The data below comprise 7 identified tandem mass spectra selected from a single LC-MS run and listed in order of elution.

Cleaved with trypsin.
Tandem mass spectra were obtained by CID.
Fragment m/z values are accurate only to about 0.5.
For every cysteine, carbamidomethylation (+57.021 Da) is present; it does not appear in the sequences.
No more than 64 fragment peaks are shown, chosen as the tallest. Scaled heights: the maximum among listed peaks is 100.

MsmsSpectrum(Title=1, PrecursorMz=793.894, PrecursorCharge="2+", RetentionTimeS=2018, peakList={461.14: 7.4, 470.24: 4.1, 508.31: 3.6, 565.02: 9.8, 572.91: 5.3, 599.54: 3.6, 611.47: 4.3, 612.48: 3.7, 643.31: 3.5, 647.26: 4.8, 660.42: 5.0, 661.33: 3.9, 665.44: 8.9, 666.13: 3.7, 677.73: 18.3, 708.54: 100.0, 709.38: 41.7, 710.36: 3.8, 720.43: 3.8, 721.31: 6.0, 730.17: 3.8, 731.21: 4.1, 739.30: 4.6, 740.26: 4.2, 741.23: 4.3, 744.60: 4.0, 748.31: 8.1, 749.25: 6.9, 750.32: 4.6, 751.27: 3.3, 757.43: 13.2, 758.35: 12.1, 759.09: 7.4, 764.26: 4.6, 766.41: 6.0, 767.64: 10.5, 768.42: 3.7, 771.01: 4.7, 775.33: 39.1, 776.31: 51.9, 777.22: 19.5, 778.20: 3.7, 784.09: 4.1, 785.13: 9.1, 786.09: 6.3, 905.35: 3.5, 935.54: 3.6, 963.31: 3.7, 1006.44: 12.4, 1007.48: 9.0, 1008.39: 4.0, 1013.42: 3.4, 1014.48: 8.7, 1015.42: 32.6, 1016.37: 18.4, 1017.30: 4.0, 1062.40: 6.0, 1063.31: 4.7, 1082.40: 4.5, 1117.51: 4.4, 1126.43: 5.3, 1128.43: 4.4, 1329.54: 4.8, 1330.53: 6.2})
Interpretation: KEPDQLQTADGWAK
Estimated probability: 90%
Alternative assignments: none close
Cleavages seen: 5 of 13; Neutral mass: 1585.773 Da
Peak assignments: y4+ = 461.14 | y6+ = 647.26 | y7+ = 748.31 | y10+ = 1117.51 | y12+ = 1329.54 | y12++ = 665.44 | b4+ = 470.24 | b10+ = 1126.43 | precursor-H2O++ = 785.13

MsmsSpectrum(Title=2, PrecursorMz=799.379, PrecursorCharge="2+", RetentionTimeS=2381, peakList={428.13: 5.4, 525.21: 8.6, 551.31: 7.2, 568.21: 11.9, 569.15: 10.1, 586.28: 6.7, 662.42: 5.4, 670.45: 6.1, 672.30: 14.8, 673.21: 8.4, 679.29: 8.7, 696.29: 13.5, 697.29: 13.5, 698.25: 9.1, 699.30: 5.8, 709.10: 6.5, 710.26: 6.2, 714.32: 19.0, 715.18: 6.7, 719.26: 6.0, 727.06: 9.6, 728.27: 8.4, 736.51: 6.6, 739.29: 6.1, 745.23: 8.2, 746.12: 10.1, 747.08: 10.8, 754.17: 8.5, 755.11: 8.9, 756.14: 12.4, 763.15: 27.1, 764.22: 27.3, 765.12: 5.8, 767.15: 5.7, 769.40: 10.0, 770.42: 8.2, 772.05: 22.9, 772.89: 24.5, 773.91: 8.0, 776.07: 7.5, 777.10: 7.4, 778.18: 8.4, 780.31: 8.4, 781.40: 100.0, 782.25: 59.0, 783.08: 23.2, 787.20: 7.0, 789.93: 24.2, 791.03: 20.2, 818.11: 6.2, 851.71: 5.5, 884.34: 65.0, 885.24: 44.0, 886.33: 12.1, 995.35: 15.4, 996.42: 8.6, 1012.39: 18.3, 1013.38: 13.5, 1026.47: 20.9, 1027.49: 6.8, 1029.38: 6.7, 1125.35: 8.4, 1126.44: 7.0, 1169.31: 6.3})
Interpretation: SPSNSIQPDFYTNK
Estimated probability: 99%
Alternative assignments: none close
Cleavages seen: 6 of 13; Neutral mass: 1596.743 Da
Peak assignments: y4+ = 525.21 | y5+ = 672.30 | y6+ = 787.20 | y7+ = 884.34 | y8+ = 1012.39 | y9+ = 1125.35 | b6+ = 586.28 | b7+ = 714.32 | y6-H2O+ = 769.40 | b6-H2O+ = 568.21 | b7-H2O+ = 696.29 | b7-NH3+ = 697.29 | y5+ isotope = 673.21 | b7+ isotope = 715.18 | y7+ isotope = 885.24 | y8+ isotope = 1013.38 | y9+ isotope = 1126.44

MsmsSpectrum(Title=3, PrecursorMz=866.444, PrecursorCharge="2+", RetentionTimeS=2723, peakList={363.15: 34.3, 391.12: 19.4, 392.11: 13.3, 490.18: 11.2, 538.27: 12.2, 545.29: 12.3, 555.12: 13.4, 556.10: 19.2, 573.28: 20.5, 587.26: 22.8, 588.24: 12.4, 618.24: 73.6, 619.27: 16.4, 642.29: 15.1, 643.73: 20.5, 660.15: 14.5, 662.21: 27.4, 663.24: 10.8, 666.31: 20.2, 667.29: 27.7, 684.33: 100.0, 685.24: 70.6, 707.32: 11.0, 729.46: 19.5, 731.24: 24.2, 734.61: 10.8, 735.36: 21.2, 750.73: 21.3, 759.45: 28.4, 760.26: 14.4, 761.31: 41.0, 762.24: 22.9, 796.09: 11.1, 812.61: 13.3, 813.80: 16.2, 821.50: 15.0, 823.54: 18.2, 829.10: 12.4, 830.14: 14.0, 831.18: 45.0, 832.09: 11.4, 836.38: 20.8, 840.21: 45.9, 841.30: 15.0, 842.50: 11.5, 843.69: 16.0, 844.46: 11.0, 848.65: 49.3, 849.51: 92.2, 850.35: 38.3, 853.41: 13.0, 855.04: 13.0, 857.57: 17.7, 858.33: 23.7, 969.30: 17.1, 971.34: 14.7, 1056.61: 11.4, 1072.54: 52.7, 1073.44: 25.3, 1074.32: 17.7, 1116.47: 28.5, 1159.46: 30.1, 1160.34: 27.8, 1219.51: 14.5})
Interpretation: TLTAGESPTIVDTDVGR
Estimated probability: 90%
Alternative assignments: none close
Cleavages seen: 6 of 16; Neutral mass: 1730.873 Da
Peak assignments: y6+ = 662.21 | y7+ = 761.31 | y10+ = 1072.54 | y11+ = 1159.46 | y15++ = 759.45 | b6+ = 573.28 | b7+ = 660.15 | b9+ = 858.33 | b10+ = 971.34 | b6-H2O+ = 555.12 | b7-H2O+ = 642.29 | a6+ = 545.29 | precursor-H2O++ = 857.57 | y6+ isotope = 663.24 | y7+ isotope = 762.24 | y10+ isotope = 1073.44 | y11+ isotope = 1160.34

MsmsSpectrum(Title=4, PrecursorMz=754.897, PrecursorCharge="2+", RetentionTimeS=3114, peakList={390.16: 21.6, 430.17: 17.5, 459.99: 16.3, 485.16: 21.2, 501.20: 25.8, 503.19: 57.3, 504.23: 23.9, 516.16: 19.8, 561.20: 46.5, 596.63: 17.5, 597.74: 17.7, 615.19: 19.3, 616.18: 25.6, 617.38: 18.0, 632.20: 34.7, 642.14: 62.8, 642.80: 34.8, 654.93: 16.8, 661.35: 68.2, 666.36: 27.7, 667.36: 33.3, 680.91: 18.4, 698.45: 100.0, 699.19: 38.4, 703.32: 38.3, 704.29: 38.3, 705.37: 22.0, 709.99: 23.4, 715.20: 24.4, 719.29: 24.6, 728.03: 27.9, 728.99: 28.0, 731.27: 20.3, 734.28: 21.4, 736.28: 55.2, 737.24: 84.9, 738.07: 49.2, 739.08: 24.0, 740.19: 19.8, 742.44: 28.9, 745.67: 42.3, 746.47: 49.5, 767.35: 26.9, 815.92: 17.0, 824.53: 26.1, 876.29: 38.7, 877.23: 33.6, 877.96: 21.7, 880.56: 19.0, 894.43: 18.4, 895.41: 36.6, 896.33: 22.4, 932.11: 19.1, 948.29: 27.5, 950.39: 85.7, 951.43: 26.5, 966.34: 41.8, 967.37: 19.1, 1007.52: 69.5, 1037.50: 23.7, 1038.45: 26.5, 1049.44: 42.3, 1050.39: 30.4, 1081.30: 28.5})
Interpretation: LPGGFAAQTYIGTGR
Estimated probability: 99%
Alternative assignments: none close
Cleavages seen: 8 of 14; Neutral mass: 1507.779 Da
Peak assignments: y4+ = 390.16 | y5+ = 503.19 | y6+ = 666.36 | y7+ = 767.35 | y8+ = 895.41 | y9+ = 966.34 | y10+ = 1037.50 | y14++ = 698.45 | b8+ = 742.44 | y5-H2O+ = 485.16 | precursor-H2O++ = 745.67 | y5+ isotope = 504.23 | y8+ isotope = 896.33 | y9+ isotope = 967.37

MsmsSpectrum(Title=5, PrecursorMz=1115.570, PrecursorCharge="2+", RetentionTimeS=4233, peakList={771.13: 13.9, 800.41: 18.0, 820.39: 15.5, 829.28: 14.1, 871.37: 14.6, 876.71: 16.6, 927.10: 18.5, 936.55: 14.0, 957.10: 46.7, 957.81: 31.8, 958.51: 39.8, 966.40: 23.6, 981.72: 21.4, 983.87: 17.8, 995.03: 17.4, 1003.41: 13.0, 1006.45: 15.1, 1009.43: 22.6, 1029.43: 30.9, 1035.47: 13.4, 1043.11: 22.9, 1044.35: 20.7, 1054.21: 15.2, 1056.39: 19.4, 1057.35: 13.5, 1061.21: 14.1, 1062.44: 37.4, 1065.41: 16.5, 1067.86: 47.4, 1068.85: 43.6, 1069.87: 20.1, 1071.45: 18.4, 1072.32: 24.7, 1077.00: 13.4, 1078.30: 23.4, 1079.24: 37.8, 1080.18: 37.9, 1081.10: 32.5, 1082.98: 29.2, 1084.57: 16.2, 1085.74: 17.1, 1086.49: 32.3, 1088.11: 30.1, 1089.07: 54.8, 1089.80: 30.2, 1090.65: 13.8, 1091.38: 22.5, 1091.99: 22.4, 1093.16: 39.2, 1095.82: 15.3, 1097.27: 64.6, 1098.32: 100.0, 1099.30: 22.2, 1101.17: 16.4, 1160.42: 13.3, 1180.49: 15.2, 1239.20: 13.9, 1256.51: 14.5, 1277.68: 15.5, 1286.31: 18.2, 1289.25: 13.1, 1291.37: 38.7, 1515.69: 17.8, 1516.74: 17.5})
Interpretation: VLNCEVNDQEASAQLLSLVK
Estimated probability: 90%
Alternative assignments: none close
Cleavages seen: 8 of 19; Neutral mass: 2229.125 Da
Peak assignments: y7+ = 800.41 | y8+ = 871.37 | y9+ = 958.51 | y10+ = 1029.43 | y14+ = 1515.69 | y18++ = 1009.43 | b7+ = 829.28 | b9+ = 1072.32 | b9-H2O+ = 1054.21 | y14+ isotope = 1516.74

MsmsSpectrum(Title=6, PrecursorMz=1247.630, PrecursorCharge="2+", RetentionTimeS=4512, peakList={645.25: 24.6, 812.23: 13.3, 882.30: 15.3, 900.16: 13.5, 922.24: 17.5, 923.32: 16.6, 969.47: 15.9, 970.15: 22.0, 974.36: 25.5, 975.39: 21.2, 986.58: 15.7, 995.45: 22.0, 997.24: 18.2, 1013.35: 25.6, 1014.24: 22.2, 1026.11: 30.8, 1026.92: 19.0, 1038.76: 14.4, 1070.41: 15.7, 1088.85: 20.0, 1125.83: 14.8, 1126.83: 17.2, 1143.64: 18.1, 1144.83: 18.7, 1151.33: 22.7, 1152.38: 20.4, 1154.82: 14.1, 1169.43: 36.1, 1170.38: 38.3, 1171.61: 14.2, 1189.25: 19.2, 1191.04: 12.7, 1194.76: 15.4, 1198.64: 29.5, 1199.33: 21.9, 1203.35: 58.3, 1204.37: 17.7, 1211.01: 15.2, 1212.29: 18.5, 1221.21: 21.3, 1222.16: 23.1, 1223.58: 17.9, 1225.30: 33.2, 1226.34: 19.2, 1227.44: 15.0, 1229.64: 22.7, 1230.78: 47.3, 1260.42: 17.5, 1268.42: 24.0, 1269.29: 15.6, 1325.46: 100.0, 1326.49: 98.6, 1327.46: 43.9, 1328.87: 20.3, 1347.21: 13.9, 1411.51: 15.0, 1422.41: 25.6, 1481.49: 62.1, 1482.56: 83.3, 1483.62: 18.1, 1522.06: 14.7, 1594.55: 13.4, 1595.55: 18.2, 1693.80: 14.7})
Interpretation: SINIEVEDIGVGPYYSIGEQVGR
Estimated probability: 90%
Alternative assignments: none close
Cleavages seen: 7 of 22; Neutral mass: 2493.245 Da
Peak assignments: y6+ = 645.25 | y11+ = 1268.42 | y12+ = 1325.46 | y14+ = 1481.49 | y15+ = 1594.55 | y18++ = 969.47 | b8+ = 900.16 | b9+ = 1013.35 | b10+ = 1070.41 | b11+ = 1169.43 | b8-H2O+ = 882.30 | y11+ isotope = 1269.29 | y12+ isotope = 1326.49

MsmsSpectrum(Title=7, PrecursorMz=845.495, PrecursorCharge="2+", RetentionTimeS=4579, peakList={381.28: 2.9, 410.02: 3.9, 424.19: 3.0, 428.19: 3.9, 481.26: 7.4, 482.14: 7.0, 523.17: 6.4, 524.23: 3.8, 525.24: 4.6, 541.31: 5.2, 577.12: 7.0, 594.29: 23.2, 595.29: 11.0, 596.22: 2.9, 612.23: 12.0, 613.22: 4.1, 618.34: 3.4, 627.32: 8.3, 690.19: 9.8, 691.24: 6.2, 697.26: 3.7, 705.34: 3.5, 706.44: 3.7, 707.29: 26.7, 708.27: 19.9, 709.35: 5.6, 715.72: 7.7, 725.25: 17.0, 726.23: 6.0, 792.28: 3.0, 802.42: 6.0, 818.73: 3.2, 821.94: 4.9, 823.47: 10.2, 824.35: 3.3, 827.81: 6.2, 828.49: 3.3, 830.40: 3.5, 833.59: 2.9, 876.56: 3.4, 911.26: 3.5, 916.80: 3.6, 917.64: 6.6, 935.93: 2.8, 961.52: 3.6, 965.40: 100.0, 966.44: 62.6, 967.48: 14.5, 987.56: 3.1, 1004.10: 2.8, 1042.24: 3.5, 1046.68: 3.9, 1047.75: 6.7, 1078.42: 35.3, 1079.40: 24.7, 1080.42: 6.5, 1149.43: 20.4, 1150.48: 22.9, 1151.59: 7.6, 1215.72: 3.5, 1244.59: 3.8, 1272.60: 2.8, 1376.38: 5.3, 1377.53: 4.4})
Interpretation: ITVNLALPYSSLLASK
Estimated probability: 99%
Alternative assignments: none close
Cleavages seen: 7 of 15; Neutral mass: 1688.975 Da
Peak assignments: y6+ = 618.34 | y7+ = 705.34 | y9+ = 965.40 | y10+ = 1078.42 | y11+ = 1149.43 | b4+ = 428.19 | b5+ = 541.31 | b6+ = 612.23 | b7+ = 725.25 | b12+ = 1272.60 | b4-H2O+ = 410.02 | b5-H2O+ = 523.17 | b6-H2O+ = 594.29 | b7-H2O+ = 707.29 | a7+ = 697.26 | b6-H2O+ isotope = 595.29 | b6+ isotope = 613.22 | b7+ isotope = 726.23 | y9+ isotope = 966.44 | y10+ isotope = 1079.40